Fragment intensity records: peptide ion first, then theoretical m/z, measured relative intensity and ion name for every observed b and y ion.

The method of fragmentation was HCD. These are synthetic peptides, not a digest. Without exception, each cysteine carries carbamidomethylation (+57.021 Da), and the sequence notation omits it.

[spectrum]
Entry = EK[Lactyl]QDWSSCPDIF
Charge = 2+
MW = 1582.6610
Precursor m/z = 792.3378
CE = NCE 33
	166.086[591] (y1)
	279.170[470] (y2)
	330.166[1000] (b2)
	458.225[348] (b3)
	491.250[989] (y4)
	573.251[584] (b4)
	759.331[530] (b5)

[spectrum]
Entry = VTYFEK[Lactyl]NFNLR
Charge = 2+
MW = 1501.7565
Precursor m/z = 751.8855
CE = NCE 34
	175.119[1000] (y1)
	201.123[419] (b2)
	288.203[145] (y2)
	364.187[65] (b3)
	549.314[91] (y4)
	663.357[176] (y5)
	863.473[177] (y6)
	992.516[361] (y7)
	1139.584[386] (y8)
	1302.648[155] (y9)

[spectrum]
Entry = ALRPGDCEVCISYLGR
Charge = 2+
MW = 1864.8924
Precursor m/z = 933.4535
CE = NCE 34
	175.119[314] (y1)
	232.140[128] (y2)
	345.224[93] (y3)
	508.288[93] (y4)
	595.320[186] (y5)
	708.404[96] (y6)
	763.342[377] (y13^2)
	841.393[56] (y14^2)
	868.435[223] (y7)
	967.503[285] (y8)
	1096.546[106] (y9)
	1256.576[1000] (y10)
	1371.603[79] (y11)
	1428.625[106] (y12)
	1525.677[894] (y13)

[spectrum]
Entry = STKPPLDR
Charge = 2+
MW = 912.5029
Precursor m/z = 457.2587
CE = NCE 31
	175.119[241] (y1)
	189.087[53] (b2)
	250.645[21] (y4^2)
	290.146[17] (y2)
	299.171[233] (y5^2)
	317.182[17] (b3)
	363.219[131] (y6^2)
	413.743[46] (y7^2)
	414.235[41] (b4)
	500.283[107] (y4)
	511.287[9] (b5)
	597.336[1000] (y5)
	624.372[3] (b6)
	725.430[82] (y6)
	739.398[5] (b7)

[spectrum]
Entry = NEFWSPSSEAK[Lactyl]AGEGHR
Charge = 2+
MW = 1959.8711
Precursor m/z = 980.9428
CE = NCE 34
	175.119[122] (y1)
	244.093[463] (b2)
	312.178[26] (y2)
	369.199[140] (y3)
	391.161[537] (b3)
	555.263[115] (y5)
	577.241[54] (b4)
	626.300[150] (y6)
	649.310[66] (y12^2)
	664.273[75] (b5)
	692.826[47] (y13^2)
	826.417[97] (y7)
	897.454[189] (y8)
	1026.496[102] (y9)
	1113.528[129] (y10)
	1200.560[128] (y11)
	1297.613[1000] (y12)
	1384.645[580] (y13)
	1570.724[190] (y14)

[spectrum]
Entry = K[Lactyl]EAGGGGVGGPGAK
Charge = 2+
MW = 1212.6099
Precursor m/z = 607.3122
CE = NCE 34
	147.113[69] (y1)
	218.150[19] (y2)
	275.171[32] (y3)
	330.166[346] (b2)
	372.224[189] (y4)
	393.193[17] (b9^2)
	401.203[219] (b3)
	429.246[137] (y5)
	458.225[16] (b4)
	470.230[12] (b11^2)
	486.267[299] (y6)
	585.336[34] (y7)
	642.357[62] (y8)
	699.378[101] (y9)
	813.421[462] (y11)
	884.458[1000] (y12)
	996.474[52] (b12)
	1013.501[269] (y13)

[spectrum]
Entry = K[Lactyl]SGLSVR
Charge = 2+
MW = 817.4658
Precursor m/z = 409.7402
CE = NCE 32
	175.119[174] (y1)
	273.150[6] (b5^2)
	274.187[32] (y2)
	288.155[255] (b2)
	345.177[96] (b3)
	361.219[160] (y3)
	458.261[26] (b4)
	474.303[69] (y4)
	531.325[995] (y5)
	545.293[12] (b5)
	618.357[1000] (y6)
	644.361[6] (b6)

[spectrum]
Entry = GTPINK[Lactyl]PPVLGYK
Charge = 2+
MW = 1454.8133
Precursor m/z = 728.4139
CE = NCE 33
	147.113[108] (y1)
	159.076[32] (b2)
	256.129[45] (b3)
	310.176[16] (y2)
	367.198[97] (y3)
	369.213[46] (b4)
	480.282[100] (y4)
	483.256[16] (b5)
	487.289[20] (y8^2)
	544.311[31] (y9^2)
	600.853[22] (y10^2)
	649.379[178] (y11^2)
	676.403[84] (y6)
	683.372[22] (b6)
	773.456[1000] (y7)
	973.572[139] (y8)
	1087.615[326] (y9)
	1200.699[76] (y10)
	1297.751[33] (y11)

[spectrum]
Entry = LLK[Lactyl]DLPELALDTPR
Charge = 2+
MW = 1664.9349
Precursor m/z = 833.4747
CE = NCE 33
	175.119[67] (y1)
	227.175[62] (b2)
	272.172[89] (y2)
	373.219[158] (y3)
	427.292[102] (b3)
	488.246[36] (y4)
	506.277[28] (y9^2)
	542.318[140] (b4)
	562.819[9] (y10^2)
	601.330[52] (y5)
	655.403[21] (b5)
	672.367[82] (y6)
	785.452[77] (y7)
	914.494[48] (y8)
	1011.547[1000] (y9)
	1124.631[173] (y10)
	1239.658[295] (y11)
	1439.774[103] (y12)

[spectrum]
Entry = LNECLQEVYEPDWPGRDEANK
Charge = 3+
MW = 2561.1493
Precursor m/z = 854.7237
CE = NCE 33
	147.113[625] (y1)
	228.134[731] (b2)
	261.156[132] (y2)
	357.177[744] (b3)
	443.723[223] (y8^2)
	642.802[556] (y11^2)
	732.363[233] (y6)
	788.855[216] (y13^2)
	838.389[269] (y14^2)
	886.438[938] (y8)
	902.910[152] (y15^2)
	1072.517[569] (y9)
	1284.597[1000] (y11)
	1413.639[149] (y12)
	1576.703[259] (y13)

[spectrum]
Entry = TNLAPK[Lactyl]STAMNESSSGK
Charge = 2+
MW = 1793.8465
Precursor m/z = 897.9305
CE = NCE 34
	147.113[338] (y1)
	204.134[51] (y2)
	216.098[1000] (b2)
	291.166[68] (y3)
	329.182[498] (b3)
	378.198[36] (y4)
	400.219[61] (b4)
	465.230[58] (y5)
	544.276[62] (b10^2)
	594.273[41] (y6)
	601.298[600] (b11^2)
	698.325[65] (y13^2)
	708.316[91] (y7)
	790.385[38] (y15^2)
	839.356[69] (y8)
	910.393[33] (y9)
	1011.441[74] (y10)
	1098.473[106] (y11)
	1395.642[147] (y13)
	1504.695[34] (b14)

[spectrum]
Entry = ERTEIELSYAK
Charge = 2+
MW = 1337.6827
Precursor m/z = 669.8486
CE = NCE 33
	147.113[753] (y1)
	218.150[746] (y2)
	286.151[64] (b2)
	315.166[29] (b5^2)
	379.688[102] (b6^2)
	381.213[258] (y3)
	436.230[59] (b7^2)
	468.245[275] (y4)
	479.746[114] (b8^2)
	516.241[135] (b4)
	581.329[177] (y5)
	605.327[255] (y10^2)
	629.325[182] (b5)
	710.372[120] (y6)
	758.368[651] (b6)
	823.456[67] (y7)
	871.452[371] (b7)
	952.499[40] (y8)
	958.484[1000] (b8)
	1053.546[100] (y9)
	1121.547[641] (b9)
	1192.584[605] (b10)